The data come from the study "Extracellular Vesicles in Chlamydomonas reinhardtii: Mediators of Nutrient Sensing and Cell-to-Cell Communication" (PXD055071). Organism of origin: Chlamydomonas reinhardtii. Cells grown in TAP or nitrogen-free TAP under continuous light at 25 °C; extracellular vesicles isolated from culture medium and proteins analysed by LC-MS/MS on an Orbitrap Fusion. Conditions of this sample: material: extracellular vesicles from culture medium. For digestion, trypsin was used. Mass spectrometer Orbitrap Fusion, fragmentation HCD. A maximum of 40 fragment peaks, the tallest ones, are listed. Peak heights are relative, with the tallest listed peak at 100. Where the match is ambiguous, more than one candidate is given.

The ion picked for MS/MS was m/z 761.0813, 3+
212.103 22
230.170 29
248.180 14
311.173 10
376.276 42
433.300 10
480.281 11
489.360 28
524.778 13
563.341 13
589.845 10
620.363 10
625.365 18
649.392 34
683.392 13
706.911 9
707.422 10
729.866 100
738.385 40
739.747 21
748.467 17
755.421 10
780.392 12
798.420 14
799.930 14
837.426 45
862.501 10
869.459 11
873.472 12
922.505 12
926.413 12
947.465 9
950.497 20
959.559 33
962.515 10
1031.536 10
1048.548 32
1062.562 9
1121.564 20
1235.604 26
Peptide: (+229.16)-VK(+229.16)DEFTAYADSYGK(+229.16) 99%
Mods: a TMT 6/10/11-plex tag on the N-terminus, a TMT 6/10/11-plex tag on K2 and a TMT 6/10/11-plex tag on K14 | Formula: C96[13C]12H164N19[15N]3O31 | Calculated monoisotopic mass: 2280.2246 Da | Precursor mass error: -1.1 ppm | Intensity explained: 20% | Bonds covered: 7 of 13 | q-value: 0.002 | Protein's organism: Chlamydomonas reinhardtii | Order not shown by the fragments: V1-T6, S11-Y12
What each peak is:
cleaved tag 230.17
y1 376.28
y2 433.30
b6++ 589.85
b7++ 625.37
y4 683.39
y5 798.42
b10++ 799.93
y6 869.46